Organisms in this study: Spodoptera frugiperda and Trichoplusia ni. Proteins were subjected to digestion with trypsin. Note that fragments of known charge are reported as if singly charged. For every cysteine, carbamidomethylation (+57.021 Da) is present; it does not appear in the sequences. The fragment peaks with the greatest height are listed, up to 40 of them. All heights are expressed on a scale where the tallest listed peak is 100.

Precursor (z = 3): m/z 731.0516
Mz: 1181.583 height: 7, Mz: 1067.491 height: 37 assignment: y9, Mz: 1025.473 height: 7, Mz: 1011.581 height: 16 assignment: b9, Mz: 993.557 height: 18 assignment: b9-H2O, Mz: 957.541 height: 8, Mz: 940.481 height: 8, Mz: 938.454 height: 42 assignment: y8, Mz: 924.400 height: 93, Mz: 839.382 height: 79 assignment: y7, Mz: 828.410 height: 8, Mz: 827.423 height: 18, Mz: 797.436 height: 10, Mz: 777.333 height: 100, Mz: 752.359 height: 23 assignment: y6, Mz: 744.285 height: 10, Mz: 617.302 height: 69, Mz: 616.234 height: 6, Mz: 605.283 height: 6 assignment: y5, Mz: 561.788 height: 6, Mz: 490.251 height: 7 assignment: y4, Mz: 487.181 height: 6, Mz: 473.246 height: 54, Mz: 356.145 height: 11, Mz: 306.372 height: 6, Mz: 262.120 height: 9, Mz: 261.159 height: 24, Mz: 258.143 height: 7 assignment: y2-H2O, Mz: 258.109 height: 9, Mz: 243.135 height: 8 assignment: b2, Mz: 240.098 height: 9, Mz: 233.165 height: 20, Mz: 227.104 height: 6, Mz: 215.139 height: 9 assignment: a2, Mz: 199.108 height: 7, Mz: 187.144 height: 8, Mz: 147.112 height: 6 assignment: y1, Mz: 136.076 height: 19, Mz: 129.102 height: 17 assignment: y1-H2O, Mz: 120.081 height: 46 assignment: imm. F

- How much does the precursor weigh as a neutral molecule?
  That works out to 2190.133 Da: (m/z − 1.00728) × 3.

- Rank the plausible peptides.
  ELLKPELSTLEVSFDDVEK
Reliability: almost certain

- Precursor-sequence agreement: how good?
  Calculation gives m/z 731.0509, hence an error of +1.0 ppm.

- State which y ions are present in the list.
  y1, y4, y5, y6, y7, y8 and y9.

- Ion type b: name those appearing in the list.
  b2 and b9.

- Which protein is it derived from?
  DNA replication licensing factor MCM6 (LOC118270792, A0A2H1VSP1, Spodoptera frugiperda), residues 46 to 64 (not unique: other genes encoding it, 1).